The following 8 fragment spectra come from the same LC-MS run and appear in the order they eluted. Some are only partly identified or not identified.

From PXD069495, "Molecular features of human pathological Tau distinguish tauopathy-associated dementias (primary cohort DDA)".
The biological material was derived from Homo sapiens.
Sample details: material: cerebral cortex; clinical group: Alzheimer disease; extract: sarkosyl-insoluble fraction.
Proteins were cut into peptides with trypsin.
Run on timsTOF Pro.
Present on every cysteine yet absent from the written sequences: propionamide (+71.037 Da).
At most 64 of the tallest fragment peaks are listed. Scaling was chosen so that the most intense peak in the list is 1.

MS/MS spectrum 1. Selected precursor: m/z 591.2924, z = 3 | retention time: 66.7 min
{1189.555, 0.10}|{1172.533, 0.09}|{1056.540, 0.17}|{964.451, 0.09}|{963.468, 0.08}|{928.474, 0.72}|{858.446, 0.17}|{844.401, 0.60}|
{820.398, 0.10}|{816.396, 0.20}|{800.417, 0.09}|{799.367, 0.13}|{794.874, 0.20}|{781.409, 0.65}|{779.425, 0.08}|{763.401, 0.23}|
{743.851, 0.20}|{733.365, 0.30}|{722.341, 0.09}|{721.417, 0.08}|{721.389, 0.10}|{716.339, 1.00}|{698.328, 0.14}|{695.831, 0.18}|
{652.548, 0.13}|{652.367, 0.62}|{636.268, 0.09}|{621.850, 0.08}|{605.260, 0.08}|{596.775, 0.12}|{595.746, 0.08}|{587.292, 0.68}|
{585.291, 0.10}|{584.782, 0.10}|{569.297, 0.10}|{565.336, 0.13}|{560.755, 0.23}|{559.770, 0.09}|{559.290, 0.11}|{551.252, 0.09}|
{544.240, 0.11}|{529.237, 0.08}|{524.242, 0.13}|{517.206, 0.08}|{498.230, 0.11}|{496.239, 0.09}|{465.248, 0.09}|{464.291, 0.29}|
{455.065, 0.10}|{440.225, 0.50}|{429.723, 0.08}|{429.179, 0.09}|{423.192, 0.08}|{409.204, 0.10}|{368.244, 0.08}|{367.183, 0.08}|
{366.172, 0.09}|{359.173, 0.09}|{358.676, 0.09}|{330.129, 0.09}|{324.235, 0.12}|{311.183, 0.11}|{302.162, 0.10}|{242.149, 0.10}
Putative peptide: RPGEFEQFESTIGFK (confidence 99%)
Fragment matches:
b3 311.183
b6²⁺ 358.676
b4-NH3 423.192
b4 440.225
y4 464.291
b8²⁺ 496.239
b9²⁺ 560.755
y5 565.336
y10-NH3²⁺ 584.782
p-H2O³⁺ 585.291
b5 587.292
y6 652.367
b6-H2O 698.328
b6 716.339
y12-H2O²⁺ 722.341
y7-H2O 763.401
y7 781.409
y14-H2O²⁺ 799.367
a7 816.396
b7 844.401
y8 928.474
y9 1056.540

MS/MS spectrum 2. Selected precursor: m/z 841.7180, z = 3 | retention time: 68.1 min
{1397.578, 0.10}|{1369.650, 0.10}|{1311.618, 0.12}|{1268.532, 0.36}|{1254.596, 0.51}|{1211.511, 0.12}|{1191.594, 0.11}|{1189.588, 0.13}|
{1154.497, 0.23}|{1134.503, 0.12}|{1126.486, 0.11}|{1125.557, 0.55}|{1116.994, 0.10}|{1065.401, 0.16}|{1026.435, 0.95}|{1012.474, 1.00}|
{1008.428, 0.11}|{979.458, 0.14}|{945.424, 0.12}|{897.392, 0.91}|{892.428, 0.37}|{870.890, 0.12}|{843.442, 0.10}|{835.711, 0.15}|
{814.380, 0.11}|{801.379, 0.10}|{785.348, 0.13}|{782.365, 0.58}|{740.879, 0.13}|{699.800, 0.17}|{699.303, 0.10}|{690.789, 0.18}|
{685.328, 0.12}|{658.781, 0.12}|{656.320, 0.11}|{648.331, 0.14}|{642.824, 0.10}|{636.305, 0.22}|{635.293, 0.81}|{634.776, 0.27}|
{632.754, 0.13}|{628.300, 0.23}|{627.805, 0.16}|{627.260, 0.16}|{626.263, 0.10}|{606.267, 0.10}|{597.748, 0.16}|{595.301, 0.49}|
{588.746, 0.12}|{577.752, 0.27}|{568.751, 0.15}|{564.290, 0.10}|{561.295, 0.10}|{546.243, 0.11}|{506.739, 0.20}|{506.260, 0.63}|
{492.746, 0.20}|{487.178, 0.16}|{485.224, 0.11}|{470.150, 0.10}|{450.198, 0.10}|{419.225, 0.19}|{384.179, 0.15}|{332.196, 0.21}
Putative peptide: YAYFN(+0.98)GCSSPTAPLSPM(+15.99)SPPGYK (confidence 80%)
Fragment matches:
y5 561.295
y11²⁺ 595.301
y6 648.331
p-H2O³⁺ 835.711
y8 892.428
y9 979.458
b9 1065.401
y11 1189.588

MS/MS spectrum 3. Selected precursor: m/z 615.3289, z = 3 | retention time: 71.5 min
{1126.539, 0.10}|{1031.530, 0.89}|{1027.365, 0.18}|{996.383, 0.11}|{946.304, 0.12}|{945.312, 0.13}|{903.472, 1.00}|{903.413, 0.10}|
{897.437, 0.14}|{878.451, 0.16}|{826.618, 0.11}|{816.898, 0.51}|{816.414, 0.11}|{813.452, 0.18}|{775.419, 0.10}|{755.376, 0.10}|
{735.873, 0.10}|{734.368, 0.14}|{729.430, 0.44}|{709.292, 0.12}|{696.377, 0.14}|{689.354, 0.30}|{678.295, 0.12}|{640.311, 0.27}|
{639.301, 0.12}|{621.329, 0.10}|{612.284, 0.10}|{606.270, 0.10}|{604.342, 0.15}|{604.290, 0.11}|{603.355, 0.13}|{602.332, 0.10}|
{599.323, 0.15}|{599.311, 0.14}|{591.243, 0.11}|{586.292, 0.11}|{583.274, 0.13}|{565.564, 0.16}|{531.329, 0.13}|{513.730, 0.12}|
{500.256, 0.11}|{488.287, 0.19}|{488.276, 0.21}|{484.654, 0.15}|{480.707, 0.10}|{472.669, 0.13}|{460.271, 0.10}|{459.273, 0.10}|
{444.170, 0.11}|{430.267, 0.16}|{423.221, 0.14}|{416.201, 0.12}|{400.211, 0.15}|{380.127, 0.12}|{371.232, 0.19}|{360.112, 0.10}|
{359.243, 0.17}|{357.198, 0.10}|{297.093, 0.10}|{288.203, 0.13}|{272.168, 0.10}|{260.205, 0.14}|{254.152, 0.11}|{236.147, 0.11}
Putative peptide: LSAVSQQVQCIQEALR (confidence 90%)
Fragment matches:
b3-H2O 254.152
b3 272.168
y2 288.203
y3 359.243
b4 371.232
QCI internal 416.201
y4 488.287
y5-NH3 599.311
y10-NH3²⁺ 621.329
b7-H2O 696.377
y6 729.430
b8 813.452
y7 903.472
y8 1031.530

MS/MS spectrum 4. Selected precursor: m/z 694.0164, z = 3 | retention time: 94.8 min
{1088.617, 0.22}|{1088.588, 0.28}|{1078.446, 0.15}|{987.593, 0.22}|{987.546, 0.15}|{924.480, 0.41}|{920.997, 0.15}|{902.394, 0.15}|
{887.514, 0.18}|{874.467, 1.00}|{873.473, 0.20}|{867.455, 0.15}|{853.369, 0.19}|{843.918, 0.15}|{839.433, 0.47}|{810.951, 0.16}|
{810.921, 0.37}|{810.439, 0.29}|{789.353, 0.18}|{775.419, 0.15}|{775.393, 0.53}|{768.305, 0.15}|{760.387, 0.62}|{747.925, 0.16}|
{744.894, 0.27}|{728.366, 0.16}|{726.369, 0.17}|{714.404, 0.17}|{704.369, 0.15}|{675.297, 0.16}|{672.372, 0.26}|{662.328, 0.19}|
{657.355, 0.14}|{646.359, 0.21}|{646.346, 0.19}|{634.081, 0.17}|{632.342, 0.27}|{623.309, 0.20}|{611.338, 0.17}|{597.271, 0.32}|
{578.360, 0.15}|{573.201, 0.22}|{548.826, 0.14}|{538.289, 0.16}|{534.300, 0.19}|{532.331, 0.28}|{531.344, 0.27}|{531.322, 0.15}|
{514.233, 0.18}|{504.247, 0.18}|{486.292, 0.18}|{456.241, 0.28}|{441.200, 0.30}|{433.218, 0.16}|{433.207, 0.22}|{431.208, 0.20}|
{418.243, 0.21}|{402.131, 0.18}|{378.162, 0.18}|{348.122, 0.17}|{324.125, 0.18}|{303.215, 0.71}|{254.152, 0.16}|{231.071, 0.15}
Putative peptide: MTDIMTEGITIVEDIN(+0.98)KR (confidence 99%)
Fragment matches:
y2 303.215
b3 348.122
y3 418.243
y4 531.322
y5 646.346
b6-H2O 675.297
y13²⁺ 744.894
y6 775.393
y7 874.467
y16²⁺ 924.480
y8 987.546
y9 1088.588

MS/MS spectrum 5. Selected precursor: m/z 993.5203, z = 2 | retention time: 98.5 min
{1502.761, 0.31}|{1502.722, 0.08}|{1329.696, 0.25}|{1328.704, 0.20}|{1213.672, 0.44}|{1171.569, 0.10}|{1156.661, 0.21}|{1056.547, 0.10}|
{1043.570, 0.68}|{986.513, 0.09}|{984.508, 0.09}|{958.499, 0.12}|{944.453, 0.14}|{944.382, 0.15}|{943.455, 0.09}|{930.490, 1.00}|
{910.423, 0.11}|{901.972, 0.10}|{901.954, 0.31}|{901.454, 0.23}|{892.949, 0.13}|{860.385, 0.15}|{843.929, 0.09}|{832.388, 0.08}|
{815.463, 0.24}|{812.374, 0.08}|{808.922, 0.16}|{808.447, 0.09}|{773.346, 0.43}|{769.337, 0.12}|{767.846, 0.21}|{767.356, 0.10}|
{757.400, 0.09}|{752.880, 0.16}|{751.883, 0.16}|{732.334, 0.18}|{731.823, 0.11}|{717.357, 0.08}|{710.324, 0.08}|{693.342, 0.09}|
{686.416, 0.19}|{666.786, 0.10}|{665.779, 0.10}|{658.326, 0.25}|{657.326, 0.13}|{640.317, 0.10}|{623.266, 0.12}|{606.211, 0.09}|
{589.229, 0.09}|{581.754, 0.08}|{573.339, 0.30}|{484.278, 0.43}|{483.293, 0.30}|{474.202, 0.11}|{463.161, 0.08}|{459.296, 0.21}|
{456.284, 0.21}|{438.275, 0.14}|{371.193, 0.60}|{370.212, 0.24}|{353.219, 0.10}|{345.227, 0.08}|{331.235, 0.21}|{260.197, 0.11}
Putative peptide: ALN(+0.98)ALCDGLIDELNQALK (confidence 95%)
Fragment matches:
y2 260.197
y3 331.235
b4 371.193
a5 456.284
y4 459.296
N(+0.98)ALC internal 474.202
b5 484.278
y5 573.339
b6-H2O 640.317
b6 658.326
y6 686.416
y13²⁺ 751.883
b7 773.346
b8-H2O 812.374
y7 815.463
y15²⁺ 843.929
y16-NH3²⁺ 892.949
y16²⁺ 901.454
y16²⁺ iso1 901.954
y8 930.490
b9 943.455
p-H2O²⁺ 984.508
y9 1043.570
b10 1056.547
y10 1156.661
b11 1171.569
y11 1213.672
y12 1328.704
y13 1502.761

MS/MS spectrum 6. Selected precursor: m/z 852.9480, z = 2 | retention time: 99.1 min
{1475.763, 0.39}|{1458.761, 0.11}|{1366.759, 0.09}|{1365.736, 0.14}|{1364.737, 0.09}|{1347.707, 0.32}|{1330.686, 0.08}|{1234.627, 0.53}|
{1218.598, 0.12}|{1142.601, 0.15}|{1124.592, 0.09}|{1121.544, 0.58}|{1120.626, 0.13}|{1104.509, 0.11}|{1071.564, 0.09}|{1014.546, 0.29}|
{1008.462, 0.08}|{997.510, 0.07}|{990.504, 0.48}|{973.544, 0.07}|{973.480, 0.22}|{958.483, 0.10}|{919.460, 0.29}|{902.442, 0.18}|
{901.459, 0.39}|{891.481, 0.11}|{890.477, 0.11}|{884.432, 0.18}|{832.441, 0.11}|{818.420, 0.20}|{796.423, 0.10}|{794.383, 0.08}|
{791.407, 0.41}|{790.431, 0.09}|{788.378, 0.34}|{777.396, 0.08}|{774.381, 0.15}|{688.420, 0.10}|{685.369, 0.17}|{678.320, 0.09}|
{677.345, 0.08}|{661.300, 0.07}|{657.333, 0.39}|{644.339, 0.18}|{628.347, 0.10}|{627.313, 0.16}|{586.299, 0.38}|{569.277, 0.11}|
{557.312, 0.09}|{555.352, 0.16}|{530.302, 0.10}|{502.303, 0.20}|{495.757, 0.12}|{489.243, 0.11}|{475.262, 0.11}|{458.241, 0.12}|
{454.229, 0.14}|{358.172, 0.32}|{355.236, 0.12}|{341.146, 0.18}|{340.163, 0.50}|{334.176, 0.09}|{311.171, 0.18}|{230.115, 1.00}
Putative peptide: YGLPVNFQAMLLQPN (confidence 99%)
Fragment matches:
y2 230.115
PVN internal 311.171
b3 334.176
y3-H2O 340.163
y3-NH3 341.146
LLQ internal 355.236
y3 358.172
y4-NH3 454.229
PVNF internal 458.241
VNFQ internal 489.243
a5 502.303
b5 530.302
PVNFQ internal 586.299
b6-NH3 627.313
b6 644.339
PVNFQA internal 657.333
b7-NH3 774.381
b7 791.407
b8-H2O 901.459
b8-NH3 902.442
b8 919.460
b9-NH3 973.480
b9 990.504
b10-NH3 1104.509
b10 1121.544
b11 1234.627
b12-NH3 1330.686
b12 1347.707
b13 1475.763

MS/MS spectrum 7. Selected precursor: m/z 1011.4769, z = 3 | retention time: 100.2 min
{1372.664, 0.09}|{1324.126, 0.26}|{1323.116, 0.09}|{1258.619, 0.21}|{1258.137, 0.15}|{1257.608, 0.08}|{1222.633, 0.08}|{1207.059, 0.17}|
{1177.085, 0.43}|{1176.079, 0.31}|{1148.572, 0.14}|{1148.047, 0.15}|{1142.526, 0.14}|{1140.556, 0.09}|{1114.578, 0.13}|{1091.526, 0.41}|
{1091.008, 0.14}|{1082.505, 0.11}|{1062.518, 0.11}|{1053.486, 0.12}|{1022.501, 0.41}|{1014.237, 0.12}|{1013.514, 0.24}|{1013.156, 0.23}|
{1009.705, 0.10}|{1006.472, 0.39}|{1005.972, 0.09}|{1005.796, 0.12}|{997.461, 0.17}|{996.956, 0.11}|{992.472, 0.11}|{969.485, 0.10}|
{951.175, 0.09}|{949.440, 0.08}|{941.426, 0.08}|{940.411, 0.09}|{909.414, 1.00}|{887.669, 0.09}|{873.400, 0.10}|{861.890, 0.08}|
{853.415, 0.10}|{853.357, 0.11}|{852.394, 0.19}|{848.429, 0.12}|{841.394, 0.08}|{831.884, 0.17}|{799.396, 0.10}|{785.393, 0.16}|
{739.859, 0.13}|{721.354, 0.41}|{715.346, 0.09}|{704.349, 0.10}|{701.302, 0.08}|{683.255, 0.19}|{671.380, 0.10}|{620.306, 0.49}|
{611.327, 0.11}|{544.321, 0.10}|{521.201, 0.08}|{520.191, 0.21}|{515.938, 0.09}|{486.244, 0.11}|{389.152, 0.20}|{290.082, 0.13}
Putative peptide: GVFHGIENFIN(+0.98)EASYMSILGMTPGFGDK (confidence 80%)
Fragment matches:
b6 611.327
y6 620.306
b13²⁺ 715.346
y7 721.354
b15-NH3²⁺ 831.884
y8 852.394
y9 909.414
b17-H2O²⁺ 940.411
b17²⁺ 949.440
y27³⁺ 992.472
b18-H2O²⁺ 996.956
b18-NH3²⁺ 997.461
p-NH3³⁺ 1005.796
b18²⁺ 1005.972
y10 1022.501
b19-H2O²⁺ 1053.486
b19²⁺ 1062.518
b20-NH3²⁺ 1082.505
b20²⁺ 1091.008
b10 1114.578
b21-NH3²⁺ 1148.047
b22²⁺ 1207.059
y12 1222.633

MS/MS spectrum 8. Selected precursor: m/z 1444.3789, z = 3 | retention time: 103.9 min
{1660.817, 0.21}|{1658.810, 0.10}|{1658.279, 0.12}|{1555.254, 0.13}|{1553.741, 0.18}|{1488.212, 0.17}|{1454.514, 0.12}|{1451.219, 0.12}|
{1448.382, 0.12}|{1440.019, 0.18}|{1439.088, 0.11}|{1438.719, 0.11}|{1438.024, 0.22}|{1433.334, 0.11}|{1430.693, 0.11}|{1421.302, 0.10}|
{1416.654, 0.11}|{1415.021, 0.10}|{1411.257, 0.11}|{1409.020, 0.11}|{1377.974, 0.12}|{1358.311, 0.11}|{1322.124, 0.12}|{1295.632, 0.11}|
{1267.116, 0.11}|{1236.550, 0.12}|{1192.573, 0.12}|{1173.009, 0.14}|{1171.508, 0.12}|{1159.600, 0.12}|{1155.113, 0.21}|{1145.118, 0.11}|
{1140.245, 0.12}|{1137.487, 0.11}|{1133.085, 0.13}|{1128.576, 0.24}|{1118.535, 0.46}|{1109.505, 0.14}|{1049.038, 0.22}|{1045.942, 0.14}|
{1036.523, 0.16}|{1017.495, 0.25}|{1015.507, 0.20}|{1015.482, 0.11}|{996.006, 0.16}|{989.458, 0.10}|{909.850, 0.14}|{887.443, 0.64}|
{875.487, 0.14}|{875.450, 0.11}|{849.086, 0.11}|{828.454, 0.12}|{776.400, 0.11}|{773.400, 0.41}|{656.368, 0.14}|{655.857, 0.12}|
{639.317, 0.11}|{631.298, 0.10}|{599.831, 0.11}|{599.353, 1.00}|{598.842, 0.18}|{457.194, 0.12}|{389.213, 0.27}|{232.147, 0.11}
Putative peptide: FLGPEIFFHPEFAN(+0.98)PDFTQPISEVVDEVIQNCPIDVR (confidence 70%); or FLGPEIFFHPEFANPDFTQ(+0.98)PISEVVDEVIQNCPIDVR (confidence 10%)
Fragment matches (first sequence):
y3 389.213
y5 599.353
y6 773.400
y7 887.443
y8 1015.507
b19-H2O²⁺ 1109.505
b19²⁺ 1118.535
y9 1128.576
b22²⁺ 1267.116
b25²⁺ 1430.693
p-NH3³⁺ 1438.719
b26²⁺ 1488.212
y13-NH3 1553.741
b29²⁺ 1658.810